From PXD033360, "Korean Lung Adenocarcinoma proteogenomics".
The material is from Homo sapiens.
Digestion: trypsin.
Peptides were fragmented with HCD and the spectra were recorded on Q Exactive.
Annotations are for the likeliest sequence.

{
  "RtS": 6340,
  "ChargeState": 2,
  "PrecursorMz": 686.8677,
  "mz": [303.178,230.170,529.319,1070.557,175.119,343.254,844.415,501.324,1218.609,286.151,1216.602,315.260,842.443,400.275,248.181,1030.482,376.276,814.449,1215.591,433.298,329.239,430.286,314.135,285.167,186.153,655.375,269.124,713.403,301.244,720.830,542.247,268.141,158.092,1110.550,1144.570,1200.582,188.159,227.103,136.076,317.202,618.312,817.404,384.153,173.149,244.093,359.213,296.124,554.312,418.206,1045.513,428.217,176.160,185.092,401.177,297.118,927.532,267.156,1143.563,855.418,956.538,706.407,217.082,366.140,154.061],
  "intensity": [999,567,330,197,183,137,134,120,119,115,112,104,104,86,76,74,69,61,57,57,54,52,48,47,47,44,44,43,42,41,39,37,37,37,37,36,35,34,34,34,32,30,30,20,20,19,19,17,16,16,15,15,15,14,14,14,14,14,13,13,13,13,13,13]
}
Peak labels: y1 at 175.119; y2 at 303.178; y3 at 418.206; y7 at 844.415; y9 at 1030.482; b1 at 343.254; b2 at 400.275; b3 at 529.319; b5 at 713.403; b6 at 842.443; b8 at 1070.557; y1-NH3 at 158.092; y2-H2O at 285.167; y2-NH3 at 286.151; y3-NH3 at 401.177; a1 at 315.260; a3 at 501.324; a6 at 814.449; int. PS at 185.092; int. SE at 217.082; int. EP at 227.103; int. DQ at 244.093; int. EPS-H2O at 296.124; int. EPS at 314.135; int. PSEID at 542.247; cleaved tag at 230.170
Leading candidate: [+229.1629]-LGEPSEIDQR
ID confidence: confident, 99%
PTMs: a TMT 6/10/11-plex tag on the N-terminus | Elemental formula: C55[13C]4H98N15[15N]O21 | Theoretical neutral mass: 1371.7197 Da | Precursor mass error: +0.8 ppm | Share of listed intensity explained: 72% | Bonds covered: 8 of 9 | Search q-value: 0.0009 | Observed mass: 1371.721 Da | Residues whose order the peaks leave open: P4-S5